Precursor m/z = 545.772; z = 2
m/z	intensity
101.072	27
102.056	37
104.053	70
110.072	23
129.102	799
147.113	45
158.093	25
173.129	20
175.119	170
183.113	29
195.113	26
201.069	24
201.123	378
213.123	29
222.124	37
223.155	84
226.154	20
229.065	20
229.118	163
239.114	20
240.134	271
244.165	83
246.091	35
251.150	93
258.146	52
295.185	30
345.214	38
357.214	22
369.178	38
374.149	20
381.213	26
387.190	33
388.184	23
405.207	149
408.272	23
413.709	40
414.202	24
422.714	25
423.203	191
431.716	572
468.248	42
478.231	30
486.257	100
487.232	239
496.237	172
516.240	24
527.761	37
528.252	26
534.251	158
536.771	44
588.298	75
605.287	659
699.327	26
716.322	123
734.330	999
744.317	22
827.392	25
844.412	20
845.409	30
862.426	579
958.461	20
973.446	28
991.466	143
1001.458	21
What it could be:
1. VEKEAETER [confident, 99%]
Modifications: none; Molecular formula: C44H75N13O19; Explained intensity: 73%; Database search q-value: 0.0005
Peak annotations: E immonium = 102.06; y1-NH3 = 158.09; y1 = 175.12; a2 = 201.12; b2 = 229.12; internal EK-H2O = 240.13; internal EK = 258.15; b3 = 357.21; internal EKE-H2O = 369.18; internal EKE = 387.19; y3-NH3 = 388.18; y3 = 405.21; y7-H2O++ = 422.71; y7-NH3++ = 423.20; y7++ = 431.72; b4-H2O = 468.25; b4 = 486.26; y8-H2O++ = 487.23; y8++ = 496.24; y4-H2O = 516.24; y4 = 534.25; prec-H2O++ = 536.77; y5 = 605.29; y6-H2O = 716.32; y6 = 734.33; y7-H2O = 844.41; y7 = 862.43; y8 = 991.47

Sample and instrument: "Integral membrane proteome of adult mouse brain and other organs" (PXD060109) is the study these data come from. The specimen is from Mus musculus. Sample conditions: genotype: wild type; material: intestine; extract: integral membrane fraction (carbonate-extracted); time: adult. Protein digestion was performed with trypsin.